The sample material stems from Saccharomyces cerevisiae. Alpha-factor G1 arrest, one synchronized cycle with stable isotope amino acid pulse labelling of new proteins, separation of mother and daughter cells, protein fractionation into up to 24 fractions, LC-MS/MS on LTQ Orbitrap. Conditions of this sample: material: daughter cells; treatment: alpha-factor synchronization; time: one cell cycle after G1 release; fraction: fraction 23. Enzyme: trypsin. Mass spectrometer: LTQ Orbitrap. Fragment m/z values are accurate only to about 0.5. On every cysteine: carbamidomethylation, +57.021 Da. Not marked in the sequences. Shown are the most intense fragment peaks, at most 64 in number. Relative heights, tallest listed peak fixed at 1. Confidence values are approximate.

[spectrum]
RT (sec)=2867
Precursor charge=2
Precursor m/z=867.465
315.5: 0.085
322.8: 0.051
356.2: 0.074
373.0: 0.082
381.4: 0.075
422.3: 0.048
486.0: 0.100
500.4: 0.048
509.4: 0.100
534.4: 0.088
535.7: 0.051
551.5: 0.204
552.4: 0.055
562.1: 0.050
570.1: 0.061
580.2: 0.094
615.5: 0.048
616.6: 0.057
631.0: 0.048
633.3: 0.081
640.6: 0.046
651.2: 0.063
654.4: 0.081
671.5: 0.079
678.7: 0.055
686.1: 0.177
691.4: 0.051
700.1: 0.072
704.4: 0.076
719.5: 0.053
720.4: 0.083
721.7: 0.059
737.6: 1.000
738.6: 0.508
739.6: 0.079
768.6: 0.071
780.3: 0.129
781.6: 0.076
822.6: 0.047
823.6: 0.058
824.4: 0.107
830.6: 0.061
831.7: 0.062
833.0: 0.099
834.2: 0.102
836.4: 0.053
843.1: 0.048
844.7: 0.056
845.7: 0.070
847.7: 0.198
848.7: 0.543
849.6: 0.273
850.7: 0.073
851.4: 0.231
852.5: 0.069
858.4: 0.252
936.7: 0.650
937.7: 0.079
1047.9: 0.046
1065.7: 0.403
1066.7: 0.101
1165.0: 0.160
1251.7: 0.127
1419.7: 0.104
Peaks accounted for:
315.5	y3 +PAK
671.5	y6 +SIR
768.6	y7 +P
936.7	y9 +AP
1065.7	y10 +E
1165.0	y11 +V
1251.7	y12 +S
700.1	y13²⁺ +F
781.6	y14²⁺ +Y
1419.7	b13
654.4	y6-NH3
847.7	y8-H2O
780.3	b7-H2O
851.4	b8-H2O
858.4	prec-H2O²⁺
852.5	b8-H2O isotope
937.7	y9 isotope
1066.7	y10 isotope
Sequences that fit:
1. ATYFSVEAPPSIRPAK, 99%
Chemical formula: C80H124N20O23; Backbone bonds with an ion: 9 of 15; Taxon: Saccharomyces cerevisiae; Order not shown by the fragments: A1-T2, A8-P9, S11-R13, P14-K16